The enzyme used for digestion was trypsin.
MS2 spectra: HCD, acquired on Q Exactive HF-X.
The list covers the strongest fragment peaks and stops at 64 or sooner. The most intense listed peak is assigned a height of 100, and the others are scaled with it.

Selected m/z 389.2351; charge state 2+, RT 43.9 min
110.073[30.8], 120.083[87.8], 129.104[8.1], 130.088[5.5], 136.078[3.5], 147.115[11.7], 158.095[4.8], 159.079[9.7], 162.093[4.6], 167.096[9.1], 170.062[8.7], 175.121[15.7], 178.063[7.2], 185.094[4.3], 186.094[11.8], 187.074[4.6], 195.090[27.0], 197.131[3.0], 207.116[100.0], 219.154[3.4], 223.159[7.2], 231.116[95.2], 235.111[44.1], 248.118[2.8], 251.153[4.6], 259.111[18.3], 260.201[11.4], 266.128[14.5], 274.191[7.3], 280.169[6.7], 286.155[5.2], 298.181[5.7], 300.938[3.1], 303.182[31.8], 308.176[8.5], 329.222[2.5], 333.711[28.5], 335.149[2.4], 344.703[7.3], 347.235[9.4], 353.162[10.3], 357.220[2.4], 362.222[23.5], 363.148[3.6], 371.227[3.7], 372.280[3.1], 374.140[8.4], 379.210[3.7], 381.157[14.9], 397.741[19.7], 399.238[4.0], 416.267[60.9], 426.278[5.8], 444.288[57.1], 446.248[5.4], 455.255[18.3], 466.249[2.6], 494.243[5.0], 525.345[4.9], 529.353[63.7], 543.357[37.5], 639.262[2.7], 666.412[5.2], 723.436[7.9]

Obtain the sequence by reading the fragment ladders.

Precursor m/z = 389.2351, charge = 2+, neutral mass = 776.456 Da.

y series, read from the C-terminus, beginning at water plus a proton (19.018):
y1 147.115: +128.097 = K
y2 260.201: +113.086 = L/I
y3 347.235: +87.034 = S
y4 444.288: +97.053 = P
y5 543.357: +99.069 = V
From the last y ion to the whole peptide (MH+): 234.11 = a gap consistent with A + Y, or F + S, or H + P

Putting the steps together: {234.11}VPSLK. This is not a full sequence. Any L could be I.

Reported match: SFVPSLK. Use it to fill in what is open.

- SF: calculated 234.100, observed 234.11
The peptide's calculated mass is 776.443 Da.

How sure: 99%
Ion assignments:
120.083,imm. F
129.104,y_1-H2O
130.088,y_1-NH3
147.115,y_1
207.116,a_2
235.111,b_2
260.201,y_2
280.169,int. PSL-H2O
298.181,int. PSL
329.222,y_3-H2O
347.235,y_3
426.278,y_4-H2O
444.288,y_4
525.345,y_5-H2O
543.357,y_5